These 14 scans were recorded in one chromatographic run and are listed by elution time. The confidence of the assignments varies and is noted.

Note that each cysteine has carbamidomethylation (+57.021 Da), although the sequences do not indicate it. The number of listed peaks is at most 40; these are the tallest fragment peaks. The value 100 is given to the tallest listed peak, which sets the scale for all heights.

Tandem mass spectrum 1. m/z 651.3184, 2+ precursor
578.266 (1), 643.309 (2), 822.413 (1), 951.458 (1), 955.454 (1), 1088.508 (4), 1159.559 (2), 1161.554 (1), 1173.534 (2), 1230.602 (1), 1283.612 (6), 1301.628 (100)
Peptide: AAAHEFRGDAEK - very likely
Mods: none | Calculated monoisotopic mass: 1300.6160 Da | Error: +4.8 ppm | Explained intensity: 91% | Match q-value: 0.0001
Identified fragments: 578.266: b11++, 822.413: y7, 951.458: y8, 955.454: b9, 1088.508: y9, 1159.559: y10, 1230.602: y11, 1301.628: parent

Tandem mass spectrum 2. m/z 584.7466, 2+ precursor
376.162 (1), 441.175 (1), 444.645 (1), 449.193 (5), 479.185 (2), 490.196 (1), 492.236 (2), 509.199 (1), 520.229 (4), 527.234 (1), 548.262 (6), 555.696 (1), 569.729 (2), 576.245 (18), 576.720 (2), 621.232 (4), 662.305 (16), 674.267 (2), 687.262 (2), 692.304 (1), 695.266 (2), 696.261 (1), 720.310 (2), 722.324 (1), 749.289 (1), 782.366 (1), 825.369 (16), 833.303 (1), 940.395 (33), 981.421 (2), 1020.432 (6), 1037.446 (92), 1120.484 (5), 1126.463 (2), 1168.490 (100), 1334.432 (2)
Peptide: MPDYNVCNR - near certain
Mods: only the fixed ones | Calculated monoisotopic mass: 1167.4801 Da | Error: -1.3 ppm | Explained intensity: 82% | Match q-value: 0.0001
Identified fragments: 449.193: y3, 490.196: int. PDYN, 548.262: y4, 621.232: b5, 662.305: y5, 692.304: a6, 720.310: b6, 749.289: int. PDYNVC, 825.369: y6, 940.395: y7, 1037.446: y8, 1168.490: parent

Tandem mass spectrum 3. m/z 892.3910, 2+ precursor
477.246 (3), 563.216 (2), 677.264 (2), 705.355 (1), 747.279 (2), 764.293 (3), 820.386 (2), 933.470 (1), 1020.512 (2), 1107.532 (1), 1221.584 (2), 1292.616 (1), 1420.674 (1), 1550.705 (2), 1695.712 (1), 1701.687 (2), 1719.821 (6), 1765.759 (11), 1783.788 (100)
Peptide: SM(ox)EQANSSLDDLGSSAR - very likely
Mods: oxidation on M2 | Calculated monoisotopic mass: 1782.7690 Da | Error: -0.9 ppm | Explained intensity: 84% | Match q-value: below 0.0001
Identified fragments: 477.246: y5, 563.216: b5, 677.264: b6, 705.355: y7, 764.293: b7, 820.386: y8, 933.470: y9, 1020.512: y10, 1107.532: y11, 1221.584: y12, 1292.616: y13, 1420.674: y14, 1783.788: parent

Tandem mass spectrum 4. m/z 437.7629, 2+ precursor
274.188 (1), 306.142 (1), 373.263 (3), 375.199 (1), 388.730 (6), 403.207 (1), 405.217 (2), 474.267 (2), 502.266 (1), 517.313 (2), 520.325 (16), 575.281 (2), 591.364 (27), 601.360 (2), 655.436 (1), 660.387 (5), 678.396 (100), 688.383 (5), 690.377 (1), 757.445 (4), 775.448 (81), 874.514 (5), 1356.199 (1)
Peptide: VPSAFVVR - near certain
Mods: none | Calculated monoisotopic mass: 873.5072 Da | Error: +4.6 ppm | Explained intensity: 89% | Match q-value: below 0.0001 | Species: Phytophthora nicotianae
Identified fragments: 274.188: y2, 405.217: int. SAFV, 502.266: b5, 520.325: y4, 591.364: y5, 660.387: y6-H2O, 678.396: y6, 757.445: y7-H2O, 775.448: y7, 874.514: parent

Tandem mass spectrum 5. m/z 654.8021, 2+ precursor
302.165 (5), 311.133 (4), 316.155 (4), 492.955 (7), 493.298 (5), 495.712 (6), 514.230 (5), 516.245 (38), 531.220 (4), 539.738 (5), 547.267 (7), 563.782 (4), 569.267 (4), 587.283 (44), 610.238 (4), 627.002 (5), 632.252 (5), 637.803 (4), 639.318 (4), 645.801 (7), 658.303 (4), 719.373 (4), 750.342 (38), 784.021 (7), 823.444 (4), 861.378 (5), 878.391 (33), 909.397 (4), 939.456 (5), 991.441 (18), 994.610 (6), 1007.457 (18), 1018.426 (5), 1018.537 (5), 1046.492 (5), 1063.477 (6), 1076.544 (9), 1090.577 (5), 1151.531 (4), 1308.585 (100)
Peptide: MGLEQYAPEDR - near certain
Mods: none | Calculated monoisotopic mass: 1307.5816 Da | Error: +6.1 ppm | Explained intensity: 42% | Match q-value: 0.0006
Identified fragments: 495.712: y8-NH3++, 516.245: y4, 569.267: y5-H2O, 587.283: y5, 645.801: parent-H2O++, 750.342: y6, 861.378: y7-NH3, 878.391: y7, 1007.457: y8

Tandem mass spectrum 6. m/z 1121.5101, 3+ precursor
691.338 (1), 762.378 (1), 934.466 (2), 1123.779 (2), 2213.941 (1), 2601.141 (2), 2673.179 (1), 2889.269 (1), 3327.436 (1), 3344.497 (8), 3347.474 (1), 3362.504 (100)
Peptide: DAAEPDLDKETANAAADANDQSSQATATDAGTAR - toss-up
Identified fragments: 691.338: y7, 762.378: y8, 934.466: y10, 2213.941: b22, 2601.141: b26, 3362.504: parent

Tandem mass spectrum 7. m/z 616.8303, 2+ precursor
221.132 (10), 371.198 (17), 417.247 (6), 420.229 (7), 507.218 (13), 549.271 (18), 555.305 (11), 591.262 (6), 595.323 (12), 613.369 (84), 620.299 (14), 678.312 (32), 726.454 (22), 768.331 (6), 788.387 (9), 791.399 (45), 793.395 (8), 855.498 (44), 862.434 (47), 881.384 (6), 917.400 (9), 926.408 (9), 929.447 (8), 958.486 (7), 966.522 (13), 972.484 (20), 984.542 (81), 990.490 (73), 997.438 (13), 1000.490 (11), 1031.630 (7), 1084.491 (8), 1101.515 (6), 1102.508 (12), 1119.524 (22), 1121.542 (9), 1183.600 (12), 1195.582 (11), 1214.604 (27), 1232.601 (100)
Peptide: TFEELPVAAQK - near certain
Mods: none | Calculated monoisotopic mass: 1231.6449 Da | Error: +1.0 ppm | Explained intensity: 32% | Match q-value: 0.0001
Identified fragments: 221.132: a2, 417.247: y4, 613.369: y6, 620.299: b5, 726.454: y7, 855.498: y8, 958.486: b9, 966.522: y9-H2O, 984.542: y9

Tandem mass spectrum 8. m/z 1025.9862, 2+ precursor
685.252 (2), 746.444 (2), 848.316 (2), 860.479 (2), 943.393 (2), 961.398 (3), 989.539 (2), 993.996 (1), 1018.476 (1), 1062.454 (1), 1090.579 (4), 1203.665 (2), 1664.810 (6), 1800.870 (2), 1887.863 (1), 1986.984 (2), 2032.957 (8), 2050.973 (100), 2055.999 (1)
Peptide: YSSEAM(ox)YLTENSGQTLIK - very likely
Mods: oxidation on M6 | Calculated monoisotopic mass: 2049.9565 Da | Error: +0.7 ppm | Explained intensity: 87% | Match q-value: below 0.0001 | Species: Phytophthora nicotianae
Identified fragments: 685.252: b6, 746.444: y7, 848.316: b7, 860.479: y8, 943.393: b8-H2O, 961.398: b8, 989.539: y9, 993.996: parent-CH4SO++, 1062.454: b9, 1090.579: y10, 1203.665: y11, 1800.870: y16, 2050.973: parent

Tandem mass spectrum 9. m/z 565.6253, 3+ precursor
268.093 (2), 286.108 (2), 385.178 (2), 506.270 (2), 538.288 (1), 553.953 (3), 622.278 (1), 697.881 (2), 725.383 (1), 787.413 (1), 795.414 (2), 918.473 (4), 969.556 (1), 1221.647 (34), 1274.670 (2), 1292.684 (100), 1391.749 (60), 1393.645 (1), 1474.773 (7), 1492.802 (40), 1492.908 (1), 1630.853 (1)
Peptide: DSTVAFRPTDVVTMR - very likely
Mods: none | Calculated monoisotopic mass: 1693.8458 Da | Error: +4.9 ppm | Explained intensity: 93% | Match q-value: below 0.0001
Identified fragments: 286.108: b3-H2O, 385.178: b4-H2O, 918.473: y8, 1221.647: y10, 1274.670: y11-H2O, 1292.684: y11, 1391.749: y12, 1474.773: y13-H2O, 1492.802: y13

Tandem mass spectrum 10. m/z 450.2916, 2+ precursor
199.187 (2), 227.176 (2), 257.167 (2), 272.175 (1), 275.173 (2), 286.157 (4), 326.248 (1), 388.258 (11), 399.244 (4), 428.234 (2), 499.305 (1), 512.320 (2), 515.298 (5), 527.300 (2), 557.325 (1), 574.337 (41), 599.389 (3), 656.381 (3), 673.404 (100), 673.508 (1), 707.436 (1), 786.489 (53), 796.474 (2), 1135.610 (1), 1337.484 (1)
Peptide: LLVWIQK - near certain
Mods: none | Calculated monoisotopic mass: 898.5640 Da | Error: +5.1 ppm | Explained intensity: 89% | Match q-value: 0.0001
Identified fragments: 227.176: b2, 275.173: y2, 286.157: int. VW, 326.248: b3, 388.258: y3, 428.234: int. WIQ, 512.320: b4, 527.300: int. VWIQ, 574.337: y4, 656.381: y5-NH3, 673.404: y5, 786.489: y6

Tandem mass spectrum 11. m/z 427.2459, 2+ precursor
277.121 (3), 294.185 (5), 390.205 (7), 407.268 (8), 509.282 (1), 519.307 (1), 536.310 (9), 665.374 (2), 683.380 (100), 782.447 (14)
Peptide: AVFELFK - near certain
Mods: none | Calculated monoisotopic mass: 852.4745 Da | Error: +3.2 ppm | Explained intensity: 98% | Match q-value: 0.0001
Identified fragments: 277.121: int. FE, 294.185: y2, 390.205: int. FEL, 407.268: y3, 536.310: y4, 665.374: y5-H2O, 683.380: y5, 782.447: y6

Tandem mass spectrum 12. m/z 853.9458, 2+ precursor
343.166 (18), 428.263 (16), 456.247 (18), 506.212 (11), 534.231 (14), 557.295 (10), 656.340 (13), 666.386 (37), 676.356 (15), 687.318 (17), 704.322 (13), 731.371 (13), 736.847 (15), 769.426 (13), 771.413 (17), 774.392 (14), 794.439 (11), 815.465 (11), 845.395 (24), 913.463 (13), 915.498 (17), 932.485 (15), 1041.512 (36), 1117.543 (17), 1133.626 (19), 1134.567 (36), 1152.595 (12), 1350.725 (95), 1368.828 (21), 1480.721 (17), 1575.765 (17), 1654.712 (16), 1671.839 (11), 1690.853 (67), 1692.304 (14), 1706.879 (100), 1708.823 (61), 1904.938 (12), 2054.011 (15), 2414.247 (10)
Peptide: NIEPLVGALQQM(ox)YSK - toss-up
Identified fragments: 666.386: b6, 731.371: y13-H2O++, 794.439: b8, 913.463: y7, 1041.512: y9, 1350.725: y12

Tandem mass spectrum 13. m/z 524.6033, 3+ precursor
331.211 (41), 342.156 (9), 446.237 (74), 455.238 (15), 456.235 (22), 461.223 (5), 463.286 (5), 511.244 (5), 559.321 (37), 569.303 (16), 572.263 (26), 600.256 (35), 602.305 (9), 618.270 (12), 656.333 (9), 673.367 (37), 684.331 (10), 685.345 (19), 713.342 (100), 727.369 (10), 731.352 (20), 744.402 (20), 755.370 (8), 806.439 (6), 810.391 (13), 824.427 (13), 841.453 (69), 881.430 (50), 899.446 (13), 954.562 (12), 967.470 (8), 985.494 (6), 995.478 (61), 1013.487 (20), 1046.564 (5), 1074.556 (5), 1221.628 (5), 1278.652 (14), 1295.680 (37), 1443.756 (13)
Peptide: EFGFHLPANIDVGR - near certain
Mods: none | Calculated monoisotopic mass: 1570.7892 Da | Error: -0.7 ppm | Explained intensity: 80% | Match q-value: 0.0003
Identified fragments: 331.211: y3, 342.156: int. GFH, 446.237: y4, 455.238: int. GFHL, 559.321: y5, 600.256: b5-H2O, 618.270: b5, 656.333: y6-NH3, 673.367: y6, 713.342: b6-H2O, 727.369: y7-NH3, 731.352: b6, 744.402: y7, 810.391: b7-H2O, 824.427: y8-NH3, 841.453: y8, 881.430: b8-H2O, 899.446: b8, 985.494: a9, 995.478: b9-H2O, 1013.487: b9, 1221.628: y11-NH3, 1278.652: y12-NH3, 1295.680: y12

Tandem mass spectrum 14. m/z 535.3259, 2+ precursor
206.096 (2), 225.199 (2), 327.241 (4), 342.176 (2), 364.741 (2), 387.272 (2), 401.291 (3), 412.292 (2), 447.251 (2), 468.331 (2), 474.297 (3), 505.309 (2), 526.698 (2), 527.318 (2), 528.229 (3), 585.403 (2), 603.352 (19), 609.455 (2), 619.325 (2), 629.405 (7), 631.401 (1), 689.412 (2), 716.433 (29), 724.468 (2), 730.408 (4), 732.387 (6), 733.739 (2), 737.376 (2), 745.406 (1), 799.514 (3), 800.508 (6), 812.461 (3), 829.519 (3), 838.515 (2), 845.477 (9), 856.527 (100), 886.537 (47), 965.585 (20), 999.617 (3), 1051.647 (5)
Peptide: NVGGLLDIIR - very likely
Mods: none | Calculated monoisotopic mass: 1068.6291 Da | Error: +7.6 ppm | Explained intensity: 37% | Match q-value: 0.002 | Species: Phytophthora nicotianae
Identified fragments: 401.291: y3, 629.405: y5, 724.468: y6-H2O, 799.514: y7, 838.515: y8-H2O, 856.527: y8

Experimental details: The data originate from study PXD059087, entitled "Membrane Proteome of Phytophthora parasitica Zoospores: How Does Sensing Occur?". Origin (species): Phytophthora nicotianae. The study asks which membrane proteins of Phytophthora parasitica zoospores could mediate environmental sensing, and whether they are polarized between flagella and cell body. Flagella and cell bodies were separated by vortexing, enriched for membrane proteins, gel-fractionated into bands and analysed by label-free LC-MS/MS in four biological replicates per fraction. Conditions of this sample: material: zoospore flagella membrane fraction; time: zoospore stage; medium: V8 liquid medium, then 2% water agar for 7 days, zoospores released in water; extract: membrane-enriched (Mem-PER), SDS-PAGE gel band in-gel tryptic digest. The sample was digested using trypsin. Instrument for these spectra: timsTOF Pro.